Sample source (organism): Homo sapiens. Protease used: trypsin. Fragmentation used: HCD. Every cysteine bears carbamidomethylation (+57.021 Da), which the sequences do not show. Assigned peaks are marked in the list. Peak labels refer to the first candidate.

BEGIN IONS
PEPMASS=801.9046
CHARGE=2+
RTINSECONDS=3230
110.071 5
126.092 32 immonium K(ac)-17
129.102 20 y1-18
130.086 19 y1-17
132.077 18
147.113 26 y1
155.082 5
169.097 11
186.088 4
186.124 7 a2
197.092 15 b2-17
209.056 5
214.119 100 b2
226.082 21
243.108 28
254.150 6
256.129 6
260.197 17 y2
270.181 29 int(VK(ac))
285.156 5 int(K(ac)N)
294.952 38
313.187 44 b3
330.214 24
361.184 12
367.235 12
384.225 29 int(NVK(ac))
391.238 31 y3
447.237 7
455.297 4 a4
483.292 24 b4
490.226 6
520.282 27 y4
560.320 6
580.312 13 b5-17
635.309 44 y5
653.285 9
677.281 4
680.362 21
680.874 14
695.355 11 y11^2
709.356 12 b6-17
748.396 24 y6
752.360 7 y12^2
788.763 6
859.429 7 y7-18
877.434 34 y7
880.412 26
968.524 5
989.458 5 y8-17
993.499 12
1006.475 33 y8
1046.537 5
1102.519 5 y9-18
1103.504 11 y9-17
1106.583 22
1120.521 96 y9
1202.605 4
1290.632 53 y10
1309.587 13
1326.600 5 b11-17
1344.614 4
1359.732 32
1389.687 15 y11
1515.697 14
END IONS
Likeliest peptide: VNVK(ac)NEEIDEMIK
Conf.: 99%
Modified residues: acetylation on K4 | Molecular formula: C68H115N17O25S | Calculated monoisotopic mass: 1601.7971 Da | Bond coverage: 12 of 12 | Observed mass: 1601.795 Da | Order not shown by the fragments: none